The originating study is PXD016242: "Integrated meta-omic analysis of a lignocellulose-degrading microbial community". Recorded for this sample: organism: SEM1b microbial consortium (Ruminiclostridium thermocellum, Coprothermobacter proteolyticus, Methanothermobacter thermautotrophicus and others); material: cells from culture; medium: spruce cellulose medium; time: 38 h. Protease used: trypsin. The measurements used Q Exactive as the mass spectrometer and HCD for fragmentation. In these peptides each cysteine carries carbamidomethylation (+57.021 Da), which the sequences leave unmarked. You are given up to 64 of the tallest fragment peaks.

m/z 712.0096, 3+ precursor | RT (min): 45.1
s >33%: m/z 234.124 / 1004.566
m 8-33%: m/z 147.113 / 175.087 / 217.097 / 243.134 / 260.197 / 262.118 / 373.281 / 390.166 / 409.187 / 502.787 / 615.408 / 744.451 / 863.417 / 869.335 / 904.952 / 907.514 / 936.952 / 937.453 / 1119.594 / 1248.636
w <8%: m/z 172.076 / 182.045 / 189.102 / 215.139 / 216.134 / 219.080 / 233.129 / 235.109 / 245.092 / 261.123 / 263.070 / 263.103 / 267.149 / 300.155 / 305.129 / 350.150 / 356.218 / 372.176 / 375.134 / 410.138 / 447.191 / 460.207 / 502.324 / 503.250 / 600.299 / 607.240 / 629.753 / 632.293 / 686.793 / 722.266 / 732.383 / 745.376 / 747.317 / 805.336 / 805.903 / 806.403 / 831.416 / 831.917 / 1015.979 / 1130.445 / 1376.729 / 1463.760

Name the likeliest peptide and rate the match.
NFFDM(+15.99)SKEDPYELELLK
Match confidence: 99%

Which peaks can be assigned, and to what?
[(147.11, "y1"), (215.14, "internal-EL-28"), (216.13, "internal-SK"), (233.13, "internal-PY-28"), (234.12, "a2"), (235.11, "internal-FD-28"), (243.13, "internal-EL"), (245.09, "b2-17"), (260.20, "y2"), (261.12, "internal-PY"), (262.12, "b2"), (263.07, "internal-DM(+15.99)"), (263.10, "internal-FD"), (356.22, "internal-LEL"), (372.18, "internal-ELE"), (373.28, "y3"), (390.17, "internal-PYE"), (409.19, "b3"), (410.14, "internal-FDM(+15.99)"), (460.21, "internal-SKED"), (502.32, "y4"), (502.79, "y8^2"), (503.25, "internal-PYEL"), (615.41, "y5"), (632.29, "internal-PYELE"), (732.38, "y12^2"), (744.45, "y6"), (745.38, "internal-PYELEL"), (805.90, "y13^2"), (806.40, "y13^2 M+1"), (831.42, "y14-64^2"), (831.92, "y14-64^2 M+1"), (863.42, "y14^2"), (904.95, "y15-64^2"), (907.51, "y7"), (936.95, "y15^2"), (937.45, "y15^2 M+1"), (1004.57, "y8"), (1119.59, "y9"), (1130.45, "b9"), (1248.64, "y10"), (1376.73, "y11"), (1463.76, "y12")]

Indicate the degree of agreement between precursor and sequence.
A theoretical m/z of 712.0065 puts the error at +4.4 ppm.

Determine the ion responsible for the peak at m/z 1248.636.
At m/z 1248.636: y10, corresponding to the last 10 residues (EDPYELELLK), charge 1+.

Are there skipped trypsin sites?
Yes: after K7 (1 in all).

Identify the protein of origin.
Pyrophosphate--fructose 6-phosphate 1-phosphotransferase (pfp, A3DCA6, Acetivibrio thermocellus), residues 54 to 70.